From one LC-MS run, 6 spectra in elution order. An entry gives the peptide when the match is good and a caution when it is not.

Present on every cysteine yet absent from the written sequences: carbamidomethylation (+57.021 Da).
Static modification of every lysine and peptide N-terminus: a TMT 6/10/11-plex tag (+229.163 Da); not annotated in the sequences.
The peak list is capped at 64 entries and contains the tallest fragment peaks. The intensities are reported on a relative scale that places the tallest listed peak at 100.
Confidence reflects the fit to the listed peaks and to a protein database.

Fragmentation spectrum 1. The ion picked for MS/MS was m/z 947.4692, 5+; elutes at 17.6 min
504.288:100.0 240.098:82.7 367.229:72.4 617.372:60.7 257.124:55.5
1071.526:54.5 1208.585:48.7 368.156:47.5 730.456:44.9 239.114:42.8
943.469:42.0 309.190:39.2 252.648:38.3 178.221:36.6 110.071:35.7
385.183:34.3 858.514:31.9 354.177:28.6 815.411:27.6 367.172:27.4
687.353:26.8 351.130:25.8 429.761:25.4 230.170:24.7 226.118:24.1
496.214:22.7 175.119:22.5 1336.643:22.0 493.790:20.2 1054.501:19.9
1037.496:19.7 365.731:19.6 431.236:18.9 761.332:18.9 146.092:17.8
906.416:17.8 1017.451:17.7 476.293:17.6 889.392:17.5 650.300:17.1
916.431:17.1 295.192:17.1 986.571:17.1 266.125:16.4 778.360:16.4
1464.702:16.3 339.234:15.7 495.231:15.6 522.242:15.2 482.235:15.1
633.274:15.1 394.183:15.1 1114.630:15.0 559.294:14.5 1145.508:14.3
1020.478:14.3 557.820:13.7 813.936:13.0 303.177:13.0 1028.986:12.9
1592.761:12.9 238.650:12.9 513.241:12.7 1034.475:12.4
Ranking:
  HHLLQQQQQQQHQQQQQQQPQQQQQQHQQQQQQQR - 99%
Theoretical neutral mass: 4732.3127 Da | Neutral mass: 4732.310 Da
Peak identities:
  110.071 imm H
  175.119 y1
  226.118 internal QP
  230.170 cleaved tag
  252.648 b2^2+
  257.124 internal QQ
  266.125 internal QH
  303.177 y2
  309.190 b3^2+
  339.234 a1
  354.177 internal QQP
  365.731 b4^2+
  367.229 b1
  385.183 internal QQQ
  394.183 internal QQH
  429.761 b5^2+
  431.236 y3
  476.293 a2
  482.235 internal QQQP
  493.790 b6^2+
  504.288 b2
  513.241 internal QQQQ
  522.242 internal QQQH
  557.820 b7^2+
  559.294 y4
  617.372 b3
  687.353 y5
  730.456 b4
  813.936 b11^2+
  815.411 y6
  858.514 b5
  916.431 y14-NH3^2+
  943.469 y7
  986.571 b6
  1028.986 y16-NH3^2+
  1037.496 y16^2+
  1054.501 y8-NH3
  1071.526 y8
  1114.630 b7
  1208.585 y9
  1336.643 y10
  1464.702 y11
  1592.761 y12

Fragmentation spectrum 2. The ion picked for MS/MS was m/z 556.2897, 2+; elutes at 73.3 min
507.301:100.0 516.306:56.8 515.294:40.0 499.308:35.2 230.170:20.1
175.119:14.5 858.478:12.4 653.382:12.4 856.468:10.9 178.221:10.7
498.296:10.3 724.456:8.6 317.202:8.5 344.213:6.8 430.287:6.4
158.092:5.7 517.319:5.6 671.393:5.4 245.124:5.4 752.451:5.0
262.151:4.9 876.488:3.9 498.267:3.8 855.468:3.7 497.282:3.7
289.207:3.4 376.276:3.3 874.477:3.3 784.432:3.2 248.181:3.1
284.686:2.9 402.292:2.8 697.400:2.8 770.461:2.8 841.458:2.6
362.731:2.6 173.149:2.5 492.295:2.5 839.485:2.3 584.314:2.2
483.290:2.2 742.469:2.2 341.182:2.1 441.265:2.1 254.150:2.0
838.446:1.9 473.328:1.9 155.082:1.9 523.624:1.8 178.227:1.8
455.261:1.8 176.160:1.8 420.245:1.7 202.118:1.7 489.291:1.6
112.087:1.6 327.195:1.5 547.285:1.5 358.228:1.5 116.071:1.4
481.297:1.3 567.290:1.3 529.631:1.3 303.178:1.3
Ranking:
  SLS[+79.9663]PGVSR - 99%
Theoretical neutral mass: 1110.5637 Da | Neutral mass: 1110.565 Da
Peak identities:
  112.087 imm R-NH3
  155.082 internal PG
  158.092 y1-NH3
  175.119 y1
  230.170 cleaved tag
  245.124 y2-NH3
  254.150 internal PGV
  262.151 y2
  289.207 a1
  317.202 b1
  341.182 internal PGVS
  402.292 a2
  430.287 b2
  497.282 y5-H2O
  498.267 y5-NH3
  499.308 b3-H3PO4
  507.301 precursor-H3PO4^2+
  515.294 y5
  547.285 precursor-H2O^2+
  584.314 y6-H3PO4
  653.382 b5-H3PO4
  697.400 y7-H3PO4
  752.451 b6-H3PO4
  839.485 b7-H3PO4

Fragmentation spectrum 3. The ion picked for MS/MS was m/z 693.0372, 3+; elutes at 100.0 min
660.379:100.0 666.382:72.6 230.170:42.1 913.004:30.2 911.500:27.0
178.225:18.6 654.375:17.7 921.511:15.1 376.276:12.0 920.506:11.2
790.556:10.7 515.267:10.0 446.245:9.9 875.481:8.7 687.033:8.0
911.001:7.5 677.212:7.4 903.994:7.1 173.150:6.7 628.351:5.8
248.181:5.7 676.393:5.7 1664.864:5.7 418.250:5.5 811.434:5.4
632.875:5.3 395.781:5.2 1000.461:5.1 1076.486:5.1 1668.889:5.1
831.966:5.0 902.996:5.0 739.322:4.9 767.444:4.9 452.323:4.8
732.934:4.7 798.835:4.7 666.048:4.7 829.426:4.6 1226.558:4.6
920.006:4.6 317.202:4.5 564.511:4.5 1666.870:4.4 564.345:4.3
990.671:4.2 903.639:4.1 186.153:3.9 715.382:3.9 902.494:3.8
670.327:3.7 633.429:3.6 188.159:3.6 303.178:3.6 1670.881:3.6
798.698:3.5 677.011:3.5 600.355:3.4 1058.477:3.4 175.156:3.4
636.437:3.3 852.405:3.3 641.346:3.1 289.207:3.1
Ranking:
  SES[+79.9663]LSNCSIGKK - 99%
Theoretical neutral mass: 2076.0895 Da | Neutral mass: 2076.090 Da
Peak identities:
  230.170 cleaved tag
  289.207 a1
  317.202 b1
  376.276 y1
  395.781 y3^2+
  418.250 a2
  446.245 b2
  452.323 y4^2+
  515.267 b3-H3PO4
  628.351 b4-H3PO4
  632.875 y7^2+
  660.379 precursor-H3PO4^3+
  676.393 y8^2+
  687.033 precursor-H2O^3+
  715.382 b5-H3PO4
  732.934 y9^2+
  767.444 y10-H3PO4^2+
  790.556 y3
  829.426 b6-H3PO4
  831.966 y11-H3PO4^2+
  903.639 y4
  990.671 y5
  1076.486 b8-H3PO4

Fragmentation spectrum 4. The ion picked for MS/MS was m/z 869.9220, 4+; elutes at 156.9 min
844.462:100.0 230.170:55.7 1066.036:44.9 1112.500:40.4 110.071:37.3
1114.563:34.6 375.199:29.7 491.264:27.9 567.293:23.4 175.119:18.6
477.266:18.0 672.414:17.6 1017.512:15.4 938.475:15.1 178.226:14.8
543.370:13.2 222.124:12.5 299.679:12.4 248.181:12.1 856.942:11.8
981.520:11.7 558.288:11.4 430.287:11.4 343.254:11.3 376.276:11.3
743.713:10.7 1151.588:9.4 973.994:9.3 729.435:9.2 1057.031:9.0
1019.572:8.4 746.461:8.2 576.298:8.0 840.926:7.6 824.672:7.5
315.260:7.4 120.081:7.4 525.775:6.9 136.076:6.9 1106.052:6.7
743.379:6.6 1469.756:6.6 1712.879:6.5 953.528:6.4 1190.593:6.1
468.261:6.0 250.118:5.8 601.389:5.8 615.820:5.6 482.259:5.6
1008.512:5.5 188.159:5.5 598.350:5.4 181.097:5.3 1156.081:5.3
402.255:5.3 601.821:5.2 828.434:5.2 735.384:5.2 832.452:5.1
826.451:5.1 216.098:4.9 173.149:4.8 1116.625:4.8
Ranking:
  LSLEGDHST[+79.9663]PPSAYGSVKPYTNFDAER - 50%
  LSLEGDHS[+79.9663]TPPSAYGSVKPYTNFDAER - 45%
Neutral mass: 3475.659 Da
Peak identities (first sequence):
  110.071 imm H
  120.081 imm F
  136.076 imm Y
  175.119 y1
  216.098 internal TN
  230.170 cleaved tag
  315.260 a1
  343.254 b1
  375.199 y3
  430.287 b2
  482.259 b7-H2O^2+
  491.264 b7^2+
  525.775 b8-H2O^2+
  543.370 b3
  576.298 b9-H3PO4^2+
  601.389 internal GSVK
  672.414 b4
  729.435 b5
  735.384 y10^2+
  743.379 y18^3+
  743.713 y18^3+ 13C
  826.451 b6-H2O
  828.434 y12^2+
  844.462 b6
  856.942 y13^2+
  938.475 y14^2+
  953.528 a7
  973.994 y15^2+
  981.520 b7
  1008.512 y16-H2O^2+
  1017.512 y16^2+
  1057.031 y17-H2O^2+
  1066.036 y17^2+
  1106.052 y18-NH3^2+
  1112.500 y9
  1114.563 y18^2+
  1151.588 b9-H3PO4
  1156.081 y19-H3PO4^2+
  1469.756 y10
  1712.879 y13

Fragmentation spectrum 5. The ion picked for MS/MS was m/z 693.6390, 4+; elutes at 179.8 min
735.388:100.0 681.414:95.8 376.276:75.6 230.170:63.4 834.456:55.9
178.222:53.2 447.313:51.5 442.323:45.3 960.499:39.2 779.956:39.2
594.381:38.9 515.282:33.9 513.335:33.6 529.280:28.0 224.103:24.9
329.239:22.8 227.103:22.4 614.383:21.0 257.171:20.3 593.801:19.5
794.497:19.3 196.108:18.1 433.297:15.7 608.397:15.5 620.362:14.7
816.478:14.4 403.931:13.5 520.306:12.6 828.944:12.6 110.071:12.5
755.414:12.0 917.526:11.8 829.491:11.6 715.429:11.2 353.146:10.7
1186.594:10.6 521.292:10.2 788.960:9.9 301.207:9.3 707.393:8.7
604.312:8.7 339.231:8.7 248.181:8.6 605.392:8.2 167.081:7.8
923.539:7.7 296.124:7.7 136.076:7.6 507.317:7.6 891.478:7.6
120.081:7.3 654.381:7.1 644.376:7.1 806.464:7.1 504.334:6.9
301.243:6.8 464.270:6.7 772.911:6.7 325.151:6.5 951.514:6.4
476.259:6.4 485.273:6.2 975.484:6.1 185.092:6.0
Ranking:
  VIPS[+79.9663]PFKYADVVTTTTHK - 99%
Theoretical neutral mass: 2770.5279 Da | Neutral mass: 2770.527 Da
Peak identities:
  110.071 imm H
  120.081 imm F
  136.076 imm Y
  230.170 cleaved tag
  257.171 y2^2+
  301.243 a1
  329.239 b1
  376.276 y1
  442.323 b2
  513.335 y2
  605.392 b7-H3PO4^2+
  608.397 b4-H3PO4
  614.383 y3
  654.381 b7^2+
  707.393 internal KYAD
  715.429 y4
  779.956 b10-H3PO4^2+
  816.478 y5
  828.944 b10^2+
  829.491 b11-H3PO4^2+
  917.526 y6
  951.514 internal PFKYAD

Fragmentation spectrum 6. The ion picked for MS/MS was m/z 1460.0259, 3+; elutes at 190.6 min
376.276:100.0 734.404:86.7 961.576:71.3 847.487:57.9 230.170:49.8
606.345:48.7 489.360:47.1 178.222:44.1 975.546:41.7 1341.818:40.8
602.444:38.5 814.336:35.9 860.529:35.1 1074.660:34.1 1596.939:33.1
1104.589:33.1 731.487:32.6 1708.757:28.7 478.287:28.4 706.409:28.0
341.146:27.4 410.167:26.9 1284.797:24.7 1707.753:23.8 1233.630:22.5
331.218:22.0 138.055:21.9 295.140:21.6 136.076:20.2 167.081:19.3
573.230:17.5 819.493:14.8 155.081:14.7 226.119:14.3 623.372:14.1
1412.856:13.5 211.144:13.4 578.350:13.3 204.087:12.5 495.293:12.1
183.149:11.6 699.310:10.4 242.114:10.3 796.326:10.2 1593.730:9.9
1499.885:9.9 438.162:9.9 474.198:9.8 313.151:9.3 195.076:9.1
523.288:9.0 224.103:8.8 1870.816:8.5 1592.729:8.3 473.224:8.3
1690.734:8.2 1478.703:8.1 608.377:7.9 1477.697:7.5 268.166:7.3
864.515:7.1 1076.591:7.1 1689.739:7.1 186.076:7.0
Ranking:
  TFQQIQEEEDDDYPGSYS[+79.9663]PQDPSAGPLLTEELIK - 75%
  TFQQIQEEEDDDYPGS[+79.9663]YSPQDPSAGPLLTEELIK - 20%
Neutral mass: 4377.056 Da
Peak identities (first sequence):
  136.076 imm Y
  155.081 internal PG
  183.149 internal PL-CO
  211.144 internal PL
  224.103 internal PGS-H2O
  226.119 internal PQ
  230.170 cleaved tag
  242.114 internal PGS
  268.166 internal GPL
  313.151 internal PSAG
  331.218 b1
  341.146 internal PQD
  376.276 y1
  473.224 internal LTEE
  478.287 b2
  489.360 y2
  523.288 internal PSAGPL
  578.350 a3
  602.444 y3
  606.345 b3
  706.409 a4
  731.487 y4
  734.404 b4
  819.493 a5
  847.487 b5
  860.529 y5
  961.576 y6
  975.546 b6
  1074.660 y7
  1076.591 a7
  1104.589 b7
  1233.630 b8
  1284.797 y9
  1341.818 y10
  1412.856 y11
  1477.697 b10
  1478.703 b10 13C
  1499.885 y12
  1592.729 b11
  1593.730 b11 13C
  1596.939 y13
  1689.739 b12-H2O
  1690.734 b12-NH3
  1707.753 b12
  1708.757 b12 13C
  1870.816 b13

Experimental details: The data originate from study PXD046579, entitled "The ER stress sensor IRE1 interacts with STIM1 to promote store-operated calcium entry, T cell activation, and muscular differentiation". Species: Mus musculus. Lysis, trypsin digestion, TMT labelling, pooling, Fe-NTA phosphopeptide enrichment; nanoLC C18 180 min gradient on Orbitrap Fusion Lumos, DDA with HCD MS2 in Orbitrap. Sample conditions: strain: mouse embryonic fibroblasts; material: cells; medium: 25 mM glucose medium; extract: Fe-NTA phosphopeptide enrichment; mixed genotypes: IRE1 knockout and IRE1 knockout with IRE1-HA re-expression. The proteins underwent trypsin digestion. The peptide ions were fragmented by HCD; the mass spectrometer was Orbitrap Fusion Lumos.